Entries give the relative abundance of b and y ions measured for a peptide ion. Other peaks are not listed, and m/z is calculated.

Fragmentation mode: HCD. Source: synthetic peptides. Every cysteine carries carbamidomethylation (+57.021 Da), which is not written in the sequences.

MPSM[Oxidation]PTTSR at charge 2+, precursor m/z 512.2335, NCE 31
175.1190	11	y1
229.1005	8	b2
281.1532	8	y5²⁺
316.1326	10	b3
354.6709	5	y6²⁺
363.1987	2	y3
398.1869	2	y7²⁺
446.7133	88	y8²⁺
463.1680	7	b4
464.2463	3	y4
561.2991	100	y5
708.3345	12	y6
795.3665	39	y7
892.4193	25	y8

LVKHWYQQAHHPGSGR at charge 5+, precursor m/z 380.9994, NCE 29
175.1190	9	y1
213.1598	3	b2
232.1404	3	y2
237.1270	51	y5²⁺
305.6564	9	y6²⁺
316.1582	1	y9³⁺
319.1725	16	y3
319.1765	16	b7³⁺
374.1859	6	y7²⁺
376.1939	60	y4
409.7044	4	y8²⁺
414.2318	1	b6²⁺
473.2467	100	y5
473.7337	2	y9²⁺
478.2610	1	b7²⁺
520.9116	3	y13³⁺
610.3056	17	y6
619.2947	5	y11²⁺
646.3384	3	b10²⁺
712.3344	3	y12²⁺
747.3645	3	y7
818.4016	1	y8
1154.6106	1	b9

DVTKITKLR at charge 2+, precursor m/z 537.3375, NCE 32
175.1190	57	y1
215.1026	35	b2
288.2030	9	y2
316.1503	9	b3
379.7660	17	y6²⁺
416.2980	10	y3
430.2898	70	y7²⁺
444.2453	6	b4
479.8240	20	y8²⁺
517.3456	73	y4
557.3293	11	b5
630.4297	100	y5
758.5247	53	y6
859.5724	59	y7